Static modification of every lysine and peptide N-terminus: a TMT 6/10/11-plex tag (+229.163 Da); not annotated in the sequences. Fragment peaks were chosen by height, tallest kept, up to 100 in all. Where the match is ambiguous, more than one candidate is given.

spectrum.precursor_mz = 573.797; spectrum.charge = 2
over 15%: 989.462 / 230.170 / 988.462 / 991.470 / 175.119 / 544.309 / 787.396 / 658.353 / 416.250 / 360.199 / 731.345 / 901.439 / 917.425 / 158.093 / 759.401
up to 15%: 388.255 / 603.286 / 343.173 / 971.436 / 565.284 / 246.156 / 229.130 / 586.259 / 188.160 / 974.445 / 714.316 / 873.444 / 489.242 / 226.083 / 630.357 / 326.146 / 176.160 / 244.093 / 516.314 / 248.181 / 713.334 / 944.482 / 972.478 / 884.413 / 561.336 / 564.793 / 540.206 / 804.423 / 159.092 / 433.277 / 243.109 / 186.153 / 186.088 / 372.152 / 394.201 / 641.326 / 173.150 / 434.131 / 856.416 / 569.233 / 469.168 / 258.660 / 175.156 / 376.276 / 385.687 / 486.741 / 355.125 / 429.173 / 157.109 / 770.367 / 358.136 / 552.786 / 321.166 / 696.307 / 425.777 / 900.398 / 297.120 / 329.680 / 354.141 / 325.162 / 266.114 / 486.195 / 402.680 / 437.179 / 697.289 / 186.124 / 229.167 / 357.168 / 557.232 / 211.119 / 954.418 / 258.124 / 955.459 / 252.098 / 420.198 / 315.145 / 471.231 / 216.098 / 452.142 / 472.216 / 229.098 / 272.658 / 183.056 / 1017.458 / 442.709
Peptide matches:
1. WQNENAR (confidence 0.99)
Modifications: only the fixed ones
Elemental formula: C46[13C]4H76N15[15N]O15
Calculated mass: 1145.5781 Da
Protein match: Tiggrin (Tig, Q9VMD9)
Position in protein: 422-428
Protein's organism: Drosophila melanogaster
Observed mass: 1145.579 Da
Residues whose order the peaks leave open: none
Ions assigned: 157.11 y1-H2O+; 158.09 y1-NH3+; 159.09 imm(W); 175.12 y1+; 186.09 internal NA; 216.10 internal NE-CO; 226.08 internal NE-H2O; 229.13 y2-NH3+; 230.17 intact tag; 243.11 internal QN; 244.09 internal NE; 246.16 y2+; 343.17 y3-NH3+; 354.14 internal QNE-H2O; 357.17 y6-H2O++; 358.14 internal NEN; 360.20 y3+; 372.15 internal QNE; 388.26 a1+; 416.25 b1+; 429.17 internal NENA; 471.23 y4-H2O+; 472.22 y4-NH3+; 486.20 internal QNEN; 489.24 y4+; 516.31 a2+; 544.31 b2+; 564.79 precursor-H2O++; 565.28 precursor-NH3++; 586.26 y5-NH3+; 603.29 y5+; 630.36 a3+; 641.33 b3-NH3+; 658.35 b3+; 713.33 y6-H2O+; 714.32 y6-NH3+; 731.35 y6+; 759.40 a4+; 770.37 b4-NH3+; 787.40 b4+; 873.44 a5+; 884.41 b5-NH3+; 901.44 b5+; 944.48 a6+; 972.48 b6+

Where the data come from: Sample from Drosophila melanogaster. Sample conditions: run type: fraction series; strain: w1118; material: thorax (skeletal muscle), male; mixed conditions: age 1 week and 8 weeks; fraction: 15. Digestion enzyme: trypsin. For these measurements the instrument was Orbitrap Fusion and fragmentation was done by HCD.